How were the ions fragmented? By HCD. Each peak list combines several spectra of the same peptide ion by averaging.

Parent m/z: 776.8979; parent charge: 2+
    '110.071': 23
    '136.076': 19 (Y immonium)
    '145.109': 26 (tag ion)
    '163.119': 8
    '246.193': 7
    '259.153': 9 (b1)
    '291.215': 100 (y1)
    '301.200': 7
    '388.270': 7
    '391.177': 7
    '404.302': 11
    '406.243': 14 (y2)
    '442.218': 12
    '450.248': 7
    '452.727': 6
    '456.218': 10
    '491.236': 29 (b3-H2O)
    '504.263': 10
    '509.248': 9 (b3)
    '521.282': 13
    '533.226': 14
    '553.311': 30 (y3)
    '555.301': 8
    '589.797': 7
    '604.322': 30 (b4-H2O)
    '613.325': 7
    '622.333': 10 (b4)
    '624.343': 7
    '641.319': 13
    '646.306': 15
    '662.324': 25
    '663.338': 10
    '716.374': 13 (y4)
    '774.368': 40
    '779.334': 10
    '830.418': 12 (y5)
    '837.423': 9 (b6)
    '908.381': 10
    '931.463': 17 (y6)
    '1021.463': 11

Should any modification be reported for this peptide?
Yes, the peptide carries an iTRAQ 4-plex tag on the N-terminus and an iTRAQ 4-plex tag on K10.

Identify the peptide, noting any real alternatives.
1. (+144.10)-NYSLTNYFDK(+144.10)	very strong, 99%

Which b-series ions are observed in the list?
b1, b3, b4 and b6.

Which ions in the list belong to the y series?
y1, y2, y3, y4, y5 and y6.